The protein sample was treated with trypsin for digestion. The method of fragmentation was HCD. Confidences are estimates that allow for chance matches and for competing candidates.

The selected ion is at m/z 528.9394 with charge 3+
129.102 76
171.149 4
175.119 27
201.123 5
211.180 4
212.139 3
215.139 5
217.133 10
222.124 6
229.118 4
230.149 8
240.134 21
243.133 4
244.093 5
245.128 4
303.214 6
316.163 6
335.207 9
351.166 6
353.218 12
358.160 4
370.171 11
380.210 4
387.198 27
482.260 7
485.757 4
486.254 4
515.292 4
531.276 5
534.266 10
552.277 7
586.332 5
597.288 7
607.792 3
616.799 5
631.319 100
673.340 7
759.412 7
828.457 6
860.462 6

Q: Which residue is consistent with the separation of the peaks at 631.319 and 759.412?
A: With a residue mass of 128.095, lysine (K) matches the gap of 128.093.

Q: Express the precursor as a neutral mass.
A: Neutral mass = 3 × (m/z − 1.00728) = 1583.796 Da.

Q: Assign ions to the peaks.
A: y1 = 175.119; a2 = 212.139; internal-LE-CO = 215.139; internal-PF-CO = 217.133; b2-H2O = 222.124; internal-TK = 230.149; b2 = 240.134; internal-LE = 243.133; internal-DQ = 244.093; internal-PF = 245.128; y5++ = 316.163; b3-H2O = 335.207; b3 = 353.218; internal-LED = 358.160; y3-NH3 = 370.171; y6++ = 380.210; y3 = 387.198; b4 = 482.260; y8-H2O++ = 485.757; y8-NH3++ = 486.254; y4 = 534.266; y9++ = 552.277; b5 = 597.288; y10-H2O++ = 607.792; y10++ = 616.799; y5 = 631.319; y11++ = 673.340; y6 = 759.412; y7 = 860.462

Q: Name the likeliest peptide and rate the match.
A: [Gln->pyro-Glu]-QKLEDQTKPFPDR
ID confidence: high
Lower-ranked matches: none

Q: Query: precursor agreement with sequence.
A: That is an error of +1.3 ppm, since the calculated m/z is 528.9387.